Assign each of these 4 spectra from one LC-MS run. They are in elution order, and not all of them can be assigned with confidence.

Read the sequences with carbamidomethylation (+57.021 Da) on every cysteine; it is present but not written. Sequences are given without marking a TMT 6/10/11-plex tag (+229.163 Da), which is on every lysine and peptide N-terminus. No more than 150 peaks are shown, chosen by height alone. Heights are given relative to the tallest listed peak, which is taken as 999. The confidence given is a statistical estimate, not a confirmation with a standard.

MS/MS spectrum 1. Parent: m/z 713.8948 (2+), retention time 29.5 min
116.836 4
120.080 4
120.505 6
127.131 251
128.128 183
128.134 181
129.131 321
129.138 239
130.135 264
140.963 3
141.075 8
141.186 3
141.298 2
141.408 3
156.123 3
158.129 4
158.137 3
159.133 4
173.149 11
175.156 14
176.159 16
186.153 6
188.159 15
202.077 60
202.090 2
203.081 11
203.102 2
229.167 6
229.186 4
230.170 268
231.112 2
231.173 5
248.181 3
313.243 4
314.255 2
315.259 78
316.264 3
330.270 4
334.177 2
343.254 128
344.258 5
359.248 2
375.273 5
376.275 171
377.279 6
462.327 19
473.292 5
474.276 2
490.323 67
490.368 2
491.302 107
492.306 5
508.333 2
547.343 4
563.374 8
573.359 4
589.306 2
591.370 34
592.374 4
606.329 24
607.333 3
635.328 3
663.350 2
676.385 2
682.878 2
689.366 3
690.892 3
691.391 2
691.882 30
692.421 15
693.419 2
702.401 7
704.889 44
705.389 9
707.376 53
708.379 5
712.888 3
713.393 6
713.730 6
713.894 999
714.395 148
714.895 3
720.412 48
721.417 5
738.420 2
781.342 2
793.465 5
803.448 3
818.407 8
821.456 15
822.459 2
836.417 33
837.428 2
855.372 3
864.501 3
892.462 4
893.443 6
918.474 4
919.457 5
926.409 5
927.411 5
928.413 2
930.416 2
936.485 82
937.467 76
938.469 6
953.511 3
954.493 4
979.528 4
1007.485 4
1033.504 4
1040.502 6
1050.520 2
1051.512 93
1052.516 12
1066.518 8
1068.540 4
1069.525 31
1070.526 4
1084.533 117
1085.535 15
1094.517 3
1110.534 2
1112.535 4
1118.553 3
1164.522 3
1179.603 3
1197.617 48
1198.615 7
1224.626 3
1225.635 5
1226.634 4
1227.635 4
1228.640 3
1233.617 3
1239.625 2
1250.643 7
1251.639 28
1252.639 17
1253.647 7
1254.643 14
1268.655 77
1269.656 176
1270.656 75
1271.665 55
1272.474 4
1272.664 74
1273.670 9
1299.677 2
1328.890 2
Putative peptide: LFTETDDK
Confidence in the match: very strong
Other candidates: none close
Explained peaks:
m/z 713.894: prec^2
m/z 129.131: reporter
m/z 230.170: whole tag
m/z 130.135: reporter
m/z 127.131: reporter
m/z 129.138: reporter
m/z 128.128: reporter
m/z 128.134: reporter
m/z 376.275: y1
m/z 714.395: prec^2 iso1
m/z 343.254: b1
m/z 1084.533: y7
m/z 491.302: y2
m/z 1051.512: b7
m/z 936.485: b6
m/z 315.259: a1
m/z 937.467: y6
m/z 490.323: b2
m/z 707.376: y4
m/z 720.412: b4
m/z 704.889: prec-H2O^2
m/z 591.370: b3
m/z 836.417: y5
m/z 606.329: y3
m/z 462.327: a2
m/z 1085.535: y7 iso1
m/z 821.456: b5
m/z 692.421: a4
m/z 1052.516: b7 iso1
m/z 705.389: prec-H2O^2 iso1
m/z 1066.518: y7-H2O
m/z 818.407: y5-H2O
m/z 563.374: a3
m/z 702.401: b4-H2O
m/z 377.279: y1 iso1
m/z 938.469: y6 iso1
m/z 708.379: y4 iso1
m/z 721.417: b4 iso1
m/z 231.173: whole tag iso1
m/z 919.457: y6-H2O
m/z 492.306: y2 iso1
m/z 473.292: y2-H2O
m/z 344.258: b1 iso1
m/z 793.465: a5
m/z 918.474: b6-H2O
m/z 1033.504: b7-H2O
m/z 573.359: b3-H2O
m/z 120.080: Imm-F
m/z 592.374: b3 iso1
m/z 689.366: y4-H2O
m/z 714.895: prec^2 iso2
m/z 803.448: b5-H2O
m/z 316.264: a1 iso1
m/z 607.333: y3 iso1
m/z 837.428: y5 iso1
m/z 359.248: y1-NH3
m/z 822.459: b5 iso1
m/z 589.306: y3-NH3
m/z 693.419: a4 iso1
m/z 474.276: y2-NH3

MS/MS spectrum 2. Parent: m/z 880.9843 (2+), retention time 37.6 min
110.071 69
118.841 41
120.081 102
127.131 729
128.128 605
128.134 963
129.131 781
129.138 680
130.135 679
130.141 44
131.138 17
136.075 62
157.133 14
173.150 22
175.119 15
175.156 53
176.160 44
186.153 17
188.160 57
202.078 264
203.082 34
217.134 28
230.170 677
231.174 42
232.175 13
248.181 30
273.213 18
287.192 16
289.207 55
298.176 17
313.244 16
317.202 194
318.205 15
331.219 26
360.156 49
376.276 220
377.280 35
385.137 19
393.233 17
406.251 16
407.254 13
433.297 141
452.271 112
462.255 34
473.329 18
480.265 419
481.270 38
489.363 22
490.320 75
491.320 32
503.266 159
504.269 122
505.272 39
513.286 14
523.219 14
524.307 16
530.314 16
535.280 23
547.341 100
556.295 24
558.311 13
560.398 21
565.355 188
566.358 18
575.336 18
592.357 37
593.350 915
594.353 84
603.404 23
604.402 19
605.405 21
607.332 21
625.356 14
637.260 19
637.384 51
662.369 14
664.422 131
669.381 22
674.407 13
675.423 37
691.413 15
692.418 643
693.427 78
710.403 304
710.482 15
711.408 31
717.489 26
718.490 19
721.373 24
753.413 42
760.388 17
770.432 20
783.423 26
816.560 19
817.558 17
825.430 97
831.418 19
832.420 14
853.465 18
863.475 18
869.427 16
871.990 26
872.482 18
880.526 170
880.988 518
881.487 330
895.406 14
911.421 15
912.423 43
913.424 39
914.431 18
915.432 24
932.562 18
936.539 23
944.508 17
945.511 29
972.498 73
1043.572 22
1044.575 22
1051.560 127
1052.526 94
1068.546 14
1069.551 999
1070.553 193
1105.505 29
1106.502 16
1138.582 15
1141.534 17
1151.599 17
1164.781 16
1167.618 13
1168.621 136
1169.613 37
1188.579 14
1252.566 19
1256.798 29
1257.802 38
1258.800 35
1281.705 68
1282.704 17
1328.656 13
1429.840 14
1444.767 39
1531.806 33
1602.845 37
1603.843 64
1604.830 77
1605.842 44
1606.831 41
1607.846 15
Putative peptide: SYLVPFDYNGK
Confidence in the match: very strong
Other candidates: none close
Explained peaks:
m/z 1069.551: y7
m/z 128.134: reporter
m/z 593.350: b3
m/z 129.131: reporter
m/z 127.131: reporter
m/z 129.138: reporter
m/z 130.135: reporter
m/z 230.170: whole tag
m/z 692.418: b4
m/z 128.128: reporter
m/z 880.988: prec^2
m/z 480.265: b2
m/z 881.487: prec^2 iso1
m/z 710.403: y4
m/z 376.276: y1
m/z 317.202: b1
m/z 1070.553: y7 iso1
m/z 565.355: a3
m/z 433.297: y2
m/z 1168.621: y8
m/z 664.422: a4
m/z 1051.560: b7
m/z 452.271: a2
m/z 120.081: Imm-F
m/z 547.341: y3
m/z 825.430: y5
m/z 1052.526: y7-NH3
m/z 594.353: b3 iso1
m/z 693.427: b4 iso1
m/z 972.498: y6
m/z 1281.705: y9
m/z 136.075: Imm-Y
m/z 289.207: a1
m/z 360.156: int. PFD
m/z 130.141: reporter
m/z 231.174: whole tag iso1
m/z 1444.767: y10
m/z 481.270: b2 iso1
m/z 377.280: y1 iso1
m/z 462.255: b2-H2O
m/z 711.408: y4 iso1
m/z 936.539: b6
m/z 535.280: y7^2
m/z 637.260: int. PFDYN
m/z 575.336: b3-H2O
m/z 566.358: a3 iso1
m/z 131.138: reporter
m/z 1151.599: y8-NH3
m/z 1282.704: y9 iso1
m/z 530.314: y3-NH3
m/z 318.205: b1 iso1
m/z 523.219: int. PFDY
m/z 674.407: b4-H2O
m/z 232.175: whole tag iso2

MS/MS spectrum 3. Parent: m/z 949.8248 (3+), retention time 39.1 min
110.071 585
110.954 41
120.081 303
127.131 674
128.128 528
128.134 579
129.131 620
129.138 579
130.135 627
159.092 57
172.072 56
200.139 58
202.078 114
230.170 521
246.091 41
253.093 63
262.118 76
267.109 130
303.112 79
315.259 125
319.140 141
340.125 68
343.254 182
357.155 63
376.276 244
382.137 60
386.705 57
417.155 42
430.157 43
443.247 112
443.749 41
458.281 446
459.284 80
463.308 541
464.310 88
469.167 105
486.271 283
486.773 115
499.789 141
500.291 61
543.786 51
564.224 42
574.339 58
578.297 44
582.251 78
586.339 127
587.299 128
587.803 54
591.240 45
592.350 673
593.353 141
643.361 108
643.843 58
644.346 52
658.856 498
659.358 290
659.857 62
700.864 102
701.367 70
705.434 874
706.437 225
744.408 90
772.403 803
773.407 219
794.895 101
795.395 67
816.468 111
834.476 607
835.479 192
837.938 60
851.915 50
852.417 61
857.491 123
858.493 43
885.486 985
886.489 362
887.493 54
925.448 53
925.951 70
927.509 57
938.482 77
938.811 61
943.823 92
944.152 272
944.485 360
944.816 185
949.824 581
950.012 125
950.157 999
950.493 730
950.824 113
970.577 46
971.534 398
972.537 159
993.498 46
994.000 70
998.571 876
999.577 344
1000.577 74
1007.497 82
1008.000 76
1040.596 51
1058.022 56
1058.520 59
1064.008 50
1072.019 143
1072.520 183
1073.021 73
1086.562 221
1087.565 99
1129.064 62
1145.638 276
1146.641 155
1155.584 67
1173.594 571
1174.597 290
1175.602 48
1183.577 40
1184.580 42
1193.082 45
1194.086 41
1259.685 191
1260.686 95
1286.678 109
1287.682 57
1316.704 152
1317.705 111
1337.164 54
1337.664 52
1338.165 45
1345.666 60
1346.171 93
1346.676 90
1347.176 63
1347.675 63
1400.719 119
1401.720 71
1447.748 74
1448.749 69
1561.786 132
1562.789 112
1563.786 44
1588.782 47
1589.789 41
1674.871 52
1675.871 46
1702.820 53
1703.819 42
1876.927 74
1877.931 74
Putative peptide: IDQGEIIFNGMNISDHEIESK
Confidence in the match: very strong
Other candidates: none close
Explained peaks:
m/z 950.157: prec^3 iso1
m/z 885.486: b6
m/z 998.571: b7
m/z 705.434: y4
m/z 772.403: b5
m/z 950.493: prec^3 iso2
m/z 127.131: reporter
m/z 592.350: y3
m/z 130.135: reporter
m/z 129.131: reporter
m/z 834.476: y5
m/z 110.071: Imm-H
m/z 949.824: prec^3
m/z 128.134: reporter
m/z 129.138: reporter
m/z 1173.594: y8
m/z 463.308: y2
m/z 128.128: reporter
m/z 230.170: whole tag
m/z 458.281: b2
m/z 971.534: y6
m/z 886.489: b6 iso1
m/z 944.485: prec-NH3^3 iso1
m/z 999.577: b7 iso1
m/z 120.081: Imm-F
m/z 1174.597: y8 iso1
m/z 486.271: y6^2
m/z 1145.638: b8
m/z 944.152: prec-NH3^3
m/z 376.276: y1
m/z 706.437: y4 iso1
m/z 1086.562: y7
m/z 773.407: b5 iso1
m/z 835.479: y5 iso1
m/z 1259.685: b9
m/z 944.816: prec-NH3^3 iso2
m/z 1072.520: b17^2 iso1
m/z 343.254: b1
m/z 972.537: y6 iso1
m/z 1146.641: b8 iso1
m/z 1316.704: b10
m/z 1072.019: b17^2
m/z 319.140: int. FNG
m/z 593.353: y3 iso1
m/z 1561.786: b12
m/z 267.109: int. HE
m/z 587.299: y8^2
m/z 586.339: b3
m/z 315.259: a1
m/z 857.491: a6
m/z 1400.719: y10
m/z 486.773: y6^2 iso1
m/z 950.824: prec^3 iso3
m/z 1562.789: b12 iso1
m/z 1317.705: b10 iso1
m/z 816.468: y5-H2O
m/z 1286.678: y9
m/z 643.361: b4
m/z 469.167: int. SDHE
m/z 700.864: y10^2
m/z 794.895: y12^2
m/z 1087.565: y7 iso1
m/z 1260.686: b9 iso1
m/z 943.823: prec-H2O^3
m/z 744.408: a5
m/z 464.310: y2 iso1
m/z 1007.497: b16^2
m/z 459.284: b2 iso1
m/z 303.112: int. NGM
m/z 262.118: int. FN
m/z 1008.000: b16^2 iso1
m/z 1447.748: b11
m/z 1876.927: b15
m/z 1000.577: b7 iso2
m/z 1877.931: b15 iso1
m/z 1073.021: b17^2 iso2
m/z 1401.720: y10 iso1
m/z 701.367: y10^2 iso1
m/z 925.951: y14^2 iso1
m/z 1448.749: b11 iso1
m/z 340.125: int. SDH
m/z 795.395: y12^2 iso1
m/z 1155.584: y8-H2O
m/z 253.093: int. DH
m/z 852.417: y13^2 iso1
m/z 382.137: int. DHE
m/z 574.339: y3-H2O
m/z 643.843: y9^2
m/z 1287.682: y9 iso1
m/z 172.072: int. NG
m/z 587.803: y8^2 iso1
m/z 887.493: b6 iso2
m/z 925.448: y14^2
m/z 1702.820: y13
m/z 644.346: y9^2 iso1
m/z 1674.871: b13
m/z 543.786: y7^2
m/z 851.915: y13^2
m/z 1175.602: y8 iso2
m/z 1588.782: y12
m/z 970.577: a7
m/z 1675.871: b13 iso1
m/z 1193.082: b19^2
m/z 1563.786: b12 iso2
m/z 578.297: y8-H2O^2
m/z 430.157: int. DQGE
m/z 858.493: a6 iso1
m/z 1703.819: y13 iso1
m/z 417.155: int. NGMN
m/z 1589.789: y12 iso1
m/z 246.091: int. MN

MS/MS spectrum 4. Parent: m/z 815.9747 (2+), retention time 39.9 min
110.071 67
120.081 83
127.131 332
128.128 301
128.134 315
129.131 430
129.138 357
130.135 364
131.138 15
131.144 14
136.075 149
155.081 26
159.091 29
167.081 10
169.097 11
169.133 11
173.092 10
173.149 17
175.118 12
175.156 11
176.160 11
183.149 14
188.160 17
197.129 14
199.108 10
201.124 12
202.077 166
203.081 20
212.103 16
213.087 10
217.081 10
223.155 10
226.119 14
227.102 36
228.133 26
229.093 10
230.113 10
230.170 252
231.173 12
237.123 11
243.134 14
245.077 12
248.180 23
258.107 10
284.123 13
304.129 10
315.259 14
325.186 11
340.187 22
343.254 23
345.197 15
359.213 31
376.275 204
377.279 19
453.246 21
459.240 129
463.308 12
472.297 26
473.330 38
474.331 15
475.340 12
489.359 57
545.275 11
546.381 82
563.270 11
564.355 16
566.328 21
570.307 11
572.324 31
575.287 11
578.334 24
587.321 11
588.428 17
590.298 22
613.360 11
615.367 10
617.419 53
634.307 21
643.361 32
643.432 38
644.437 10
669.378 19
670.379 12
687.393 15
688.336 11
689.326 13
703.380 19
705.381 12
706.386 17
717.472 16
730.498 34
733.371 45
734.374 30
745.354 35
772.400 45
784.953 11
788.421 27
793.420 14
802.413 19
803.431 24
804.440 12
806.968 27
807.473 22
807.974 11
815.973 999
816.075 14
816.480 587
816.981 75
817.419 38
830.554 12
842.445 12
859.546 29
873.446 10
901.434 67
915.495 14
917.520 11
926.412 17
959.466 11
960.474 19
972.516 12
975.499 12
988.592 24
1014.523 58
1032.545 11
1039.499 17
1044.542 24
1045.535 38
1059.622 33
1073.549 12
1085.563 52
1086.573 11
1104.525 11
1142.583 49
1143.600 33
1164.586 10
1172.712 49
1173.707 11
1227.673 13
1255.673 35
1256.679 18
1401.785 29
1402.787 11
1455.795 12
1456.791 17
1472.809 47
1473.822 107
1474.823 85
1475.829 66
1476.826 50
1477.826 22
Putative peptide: GGDLAEELAGLK
Confidence in the match: weak
Other candidates: GGDLAEELAGIK (weak)
Leucine and isoleucine cannot be told apart here.
Explained peaks (first sequence):
m/z 815.973: prec^2
m/z 816.480: prec^2 iso1
m/z 129.131: reporter
m/z 130.135: reporter
m/z 129.138: reporter
m/z 127.131: reporter
m/z 128.134: reporter
m/z 128.128: reporter
m/z 230.170: whole tag
m/z 376.275: y1
m/z 459.240: b3
m/z 546.381: y3
m/z 816.981: prec^2 iso2
m/z 1014.523: b8
m/z 489.359: y2
m/z 617.419: y4
m/z 1085.563: b9
m/z 1172.712: y9
m/z 1142.583: b10
m/z 772.400: b6
m/z 1255.673: b11
m/z 730.498: y5
m/z 1059.622: y8
m/z 643.361: b5
m/z 572.324: b4
m/z 859.546: y6
m/z 806.968: prec-H2O^2
m/z 988.592: y7
m/z 807.473: prec-H2O^2 iso1
m/z 377.279: y1 iso1
m/z 1256.679: b11 iso1
m/z 131.138: reporter
m/z 131.144: reporter
m/z 1227.673: a11
m/z 231.173: whole tag iso1
m/z 1173.707: y9 iso1
m/z 1086.573: b9 iso1
m/z 807.974: prec-H2O^2 iso2
m/z 615.367: a5

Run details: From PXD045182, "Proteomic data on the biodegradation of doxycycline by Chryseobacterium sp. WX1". Source species: Chryseobacterium sp. P567. The sample: strain: WX1; material: cells; time: 24 h; medium: doxycycline degradation medium. The protease used was trypsin. Mass spectrometer Orbitrap Exploris 480, fragmentation HCD.